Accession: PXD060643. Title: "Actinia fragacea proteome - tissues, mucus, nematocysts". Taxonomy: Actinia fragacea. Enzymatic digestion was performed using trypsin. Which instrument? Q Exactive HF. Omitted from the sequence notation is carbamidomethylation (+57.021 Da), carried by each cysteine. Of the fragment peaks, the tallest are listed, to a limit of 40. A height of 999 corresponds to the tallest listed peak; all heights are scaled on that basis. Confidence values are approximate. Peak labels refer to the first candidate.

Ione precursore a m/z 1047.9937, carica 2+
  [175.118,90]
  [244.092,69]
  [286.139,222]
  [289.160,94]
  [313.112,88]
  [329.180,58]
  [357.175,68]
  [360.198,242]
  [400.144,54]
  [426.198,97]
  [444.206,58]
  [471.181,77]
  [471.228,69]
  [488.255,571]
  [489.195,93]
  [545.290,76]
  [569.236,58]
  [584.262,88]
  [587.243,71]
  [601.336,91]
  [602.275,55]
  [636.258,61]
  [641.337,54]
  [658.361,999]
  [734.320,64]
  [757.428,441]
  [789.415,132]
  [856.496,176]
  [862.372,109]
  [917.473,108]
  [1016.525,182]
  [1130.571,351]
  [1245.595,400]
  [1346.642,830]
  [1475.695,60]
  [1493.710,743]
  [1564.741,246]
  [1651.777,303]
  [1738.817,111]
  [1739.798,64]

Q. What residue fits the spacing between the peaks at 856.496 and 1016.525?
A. The gap equals 160.029 and corresponds to cysteine (C) with carbamidomethylation, which has a residue mass of 160.031.

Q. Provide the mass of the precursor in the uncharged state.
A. First m/z − 1.00728, then × 2: 2093.973 Da.

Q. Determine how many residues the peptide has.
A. The peptide has 20 residues.

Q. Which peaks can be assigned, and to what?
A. {"175.12": "y(1)+ +R", "289.16": "y(2)+ +N", "360.20": "y(3)+ +A", "488.26": "y(4)+ +Q", "601.34": "y(5)+ +I", "658.36": "y(6)+ +G", "757.43": "y(7)+ +V", "856.50": "y(8)+ +V", "1016.53": "y(9)+ +C", "1130.57": "y(10)+ +N", "1245.60": "y(11)+ +D", "1346.64": "y(12)+ +T", "1493.71": "y(13)+ +F", "1564.74": "y(14)+ +A", "1651.78": "y(15)+ +S", "1738.82": "y(16)+ +S", "286.14": "b(3)+ +IGD", "357.18": "b(4)+ +A", "444.21": "b(5)+ +S", "602.28": "b(7)+ +SA", "471.23": "y(4)-NH3+", "641.34": "y(6)-NH3+", "1475.70": "y(13)-H2O+", "426.20": "b(5)-H2O+", "584.26": "b(7)-H2O+", "329.18": "a(4)+", "244.09": "internal GDA"}

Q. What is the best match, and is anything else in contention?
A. IGDASSAFTDNCVVGIQANR
Confidence: 99%